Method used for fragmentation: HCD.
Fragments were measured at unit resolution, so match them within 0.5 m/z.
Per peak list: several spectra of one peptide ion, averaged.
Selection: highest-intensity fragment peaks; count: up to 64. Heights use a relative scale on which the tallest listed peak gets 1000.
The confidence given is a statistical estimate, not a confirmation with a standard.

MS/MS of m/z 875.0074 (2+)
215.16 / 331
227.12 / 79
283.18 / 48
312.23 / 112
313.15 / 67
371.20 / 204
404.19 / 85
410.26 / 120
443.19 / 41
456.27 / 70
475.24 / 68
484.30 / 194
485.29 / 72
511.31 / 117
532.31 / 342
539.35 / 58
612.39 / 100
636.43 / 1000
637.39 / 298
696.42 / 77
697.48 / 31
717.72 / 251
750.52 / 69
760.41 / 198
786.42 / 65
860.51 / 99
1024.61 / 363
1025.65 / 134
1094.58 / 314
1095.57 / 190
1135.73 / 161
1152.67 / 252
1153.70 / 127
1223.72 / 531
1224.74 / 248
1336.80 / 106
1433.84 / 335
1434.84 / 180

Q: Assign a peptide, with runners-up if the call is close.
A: TITPIAQFQIPC(+57.02)L(+6.02)IK
Match confidence: 99%
Other contenders: none in contention

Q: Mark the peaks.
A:
m/z 215.16: b2
m/z 539.35: y4
m/z 612.39: y10²⁺
m/z 636.43: y5
m/z 637.39: y5 13C
m/z 717.72: y12²⁺
m/z 860.51: y7-NH3
m/z 1024.61: y8
m/z 1025.65: y8 13C
m/z 1135.73: y9-NH3
m/z 1152.67: y9
m/z 1153.70: y9 13C
m/z 1223.72: y10
m/z 1224.74: y10 13C
m/z 1336.80: y11
m/z 1433.84: y12
m/z 1434.84: y12 13C

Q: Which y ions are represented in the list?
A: y4, y5, y8, y9, y10, y11 and y12.